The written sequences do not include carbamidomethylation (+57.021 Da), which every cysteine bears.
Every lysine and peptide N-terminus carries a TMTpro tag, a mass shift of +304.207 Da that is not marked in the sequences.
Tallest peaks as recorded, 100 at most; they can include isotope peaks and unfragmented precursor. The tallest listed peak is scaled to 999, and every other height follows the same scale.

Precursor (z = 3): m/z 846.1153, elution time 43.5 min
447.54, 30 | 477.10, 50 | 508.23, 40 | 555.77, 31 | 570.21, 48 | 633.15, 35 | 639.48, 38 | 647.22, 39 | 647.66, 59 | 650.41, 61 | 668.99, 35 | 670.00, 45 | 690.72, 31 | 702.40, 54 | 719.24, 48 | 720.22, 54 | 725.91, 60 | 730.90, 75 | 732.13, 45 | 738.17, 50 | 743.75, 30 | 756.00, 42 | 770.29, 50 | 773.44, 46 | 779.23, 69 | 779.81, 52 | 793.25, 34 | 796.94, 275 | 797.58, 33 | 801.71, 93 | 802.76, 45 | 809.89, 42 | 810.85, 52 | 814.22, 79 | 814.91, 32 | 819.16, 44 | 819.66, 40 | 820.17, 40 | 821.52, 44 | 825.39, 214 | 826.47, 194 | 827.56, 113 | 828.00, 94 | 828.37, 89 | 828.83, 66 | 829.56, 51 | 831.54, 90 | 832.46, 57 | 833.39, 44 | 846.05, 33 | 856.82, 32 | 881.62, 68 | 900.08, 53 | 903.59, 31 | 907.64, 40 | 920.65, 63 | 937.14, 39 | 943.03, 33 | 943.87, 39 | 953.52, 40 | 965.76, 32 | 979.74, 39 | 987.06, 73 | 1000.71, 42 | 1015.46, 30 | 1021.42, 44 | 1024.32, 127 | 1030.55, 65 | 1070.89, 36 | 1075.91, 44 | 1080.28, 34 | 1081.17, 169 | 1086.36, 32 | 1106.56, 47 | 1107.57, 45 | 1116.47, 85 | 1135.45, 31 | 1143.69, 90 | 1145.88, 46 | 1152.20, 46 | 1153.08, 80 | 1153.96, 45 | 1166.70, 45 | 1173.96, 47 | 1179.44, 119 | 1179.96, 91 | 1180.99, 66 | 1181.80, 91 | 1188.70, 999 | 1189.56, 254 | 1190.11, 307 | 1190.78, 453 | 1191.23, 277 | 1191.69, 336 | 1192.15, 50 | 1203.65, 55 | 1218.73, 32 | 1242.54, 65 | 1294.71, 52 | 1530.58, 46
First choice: ATSSSSSSSGVGMSVGQGR[Methyl]GK
Posterior probability: 0.30
Other possibilities: none
Ions assigned:
ion	m/z
b6	825.39
y20^2+	1081.17
b10	1143.69
y18^2+	987.06
y19^2+	1030.55
b11	1242.54
y6	920.65
y16^2+	900.08
y10	1294.71
y8	1106.56
y2	508.23

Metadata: The biological source of the sample is Mus musculus. The sample: material: retina; mixed conditions: nine mouse strains at 4, 12 and 18 months, both sexes, plus pooled carrier channel. Cleavage enzyme: trypsin. MS/MS on Orbitrap Eclipse, fragmentation by CID. Fragment masses are of low resolution, good to about 0.5 m/z.